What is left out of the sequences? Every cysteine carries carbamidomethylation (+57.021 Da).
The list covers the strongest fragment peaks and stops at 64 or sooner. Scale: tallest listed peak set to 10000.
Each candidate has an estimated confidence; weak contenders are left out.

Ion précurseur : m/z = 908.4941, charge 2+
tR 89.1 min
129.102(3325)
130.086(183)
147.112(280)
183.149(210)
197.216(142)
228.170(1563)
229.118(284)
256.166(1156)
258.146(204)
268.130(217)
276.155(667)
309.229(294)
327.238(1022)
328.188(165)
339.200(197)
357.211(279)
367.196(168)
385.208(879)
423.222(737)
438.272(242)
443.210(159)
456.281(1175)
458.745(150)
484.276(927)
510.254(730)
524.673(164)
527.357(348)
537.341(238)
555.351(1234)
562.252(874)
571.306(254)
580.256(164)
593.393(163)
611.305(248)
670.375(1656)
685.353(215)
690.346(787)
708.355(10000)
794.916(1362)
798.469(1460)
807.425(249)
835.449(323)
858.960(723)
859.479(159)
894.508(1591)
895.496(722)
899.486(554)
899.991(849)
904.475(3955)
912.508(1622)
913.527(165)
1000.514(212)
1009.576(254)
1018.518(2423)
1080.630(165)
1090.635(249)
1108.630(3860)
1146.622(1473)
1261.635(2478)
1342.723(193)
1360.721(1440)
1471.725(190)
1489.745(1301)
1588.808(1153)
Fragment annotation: 129.10: y1-H2O+, 130.09: y1-NH3+, 147.11: y1+, 228.17: b2+, 229.12: internal VE, 258.15: y2-H2O+, 276.16: y2+, 309.23: b3-H2O+, 327.24: b3+, 328.19: internal VEV, 339.20: internal KVE-H2O, 357.21: internal KVE, 385.21: internal VPTS, 423.22: y3+, 438.27: b4-H2O+, 443.21: internal VEVD, 456.28: b4+, 510.25: y4+, 527.36: a5+, 537.34: b5-H2O+, 555.35: b5+, 562.25: internal PTSFE, 611.31: y5+, 670.38: b6+, 690.35: y6-H2O+, 708.36: y6+, 794.92: y14++, 798.47: b7+, 807.43: y7+, 835.45: b15++, 858.96: y15++, 894.51: b8-H2O+, 895.50: b8-NH3+, 899.49: precursor-H2O++, 899.99: precursor-NH3++, 904.48: y8+, 912.51: b8+, 1000.51: y9-H2O+, 1009.58: b9+, 1018.52: y9+, 1090.64: b10-H2O+, 1108.63: b10+, 1146.62: y10+, 1261.64: y11+, 1360.72: y12+, 1471.73: y13-H2O+, 1489.75: y13+, 1588.81: y14+
Shortlist:
* VKVEVDKNPVPTSFEK - 99%
Modified residues: none
Formula: C82H134N20O26
Monoisotopic mass: 1814.9778 Da
Precursor error: -2.3 ppm
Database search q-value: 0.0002
Precursor neutral mass: 1814.974 Da
Residues whose order the peaks leave open: none

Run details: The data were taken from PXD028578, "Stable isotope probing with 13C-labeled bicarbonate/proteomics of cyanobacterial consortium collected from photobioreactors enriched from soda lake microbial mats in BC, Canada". The material is from Phormidium sp. OSCR. Sample conditions: material: cell pellet; treatment: 13C-bicarbonate (2% 13C); setting: stirred photobioreactor, 16:8 h light:dark. The sample was digested using trypsin. Fragment spectra were generated by HCD and measured on Q Exactive.